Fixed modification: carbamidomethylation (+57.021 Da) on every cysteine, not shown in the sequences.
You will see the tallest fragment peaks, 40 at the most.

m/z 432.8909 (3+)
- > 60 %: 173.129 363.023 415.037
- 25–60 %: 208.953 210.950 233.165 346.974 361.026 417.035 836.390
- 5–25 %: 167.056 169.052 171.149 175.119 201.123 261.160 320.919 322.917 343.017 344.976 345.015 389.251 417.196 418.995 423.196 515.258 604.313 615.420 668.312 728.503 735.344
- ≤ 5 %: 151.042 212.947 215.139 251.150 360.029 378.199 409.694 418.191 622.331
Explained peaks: 378.199: y4+, 515.258: y5+ +H, 735.344: y7+ +GY, 836.390: y8+ +T, 201.123: b2+ +TV, 409.694: y8-H2O++, 173.129: a2+
Leading candidate: TVFLTGYHSSGK
Match probability: 0.85
Lower-ranked matches: none of these - 0.15
Elemental formula: C59H89N15O18; Mass error: -0.1 ppm; Share of listed intensity explained: 19%; Bond coverage: 5 of 11; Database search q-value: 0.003

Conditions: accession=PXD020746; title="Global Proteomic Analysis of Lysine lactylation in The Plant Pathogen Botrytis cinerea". Sample conditions: organism: Botrytis cinerea; strain: B05.10; material: mycelium; genotype: wild type; medium: YEPD; extract: anti-lactyllysine enriched tryptic peptides. The digest was prepared with trypsin. Spectra were acquired by HCD fragmentation; the instrument was Q Exactive HF.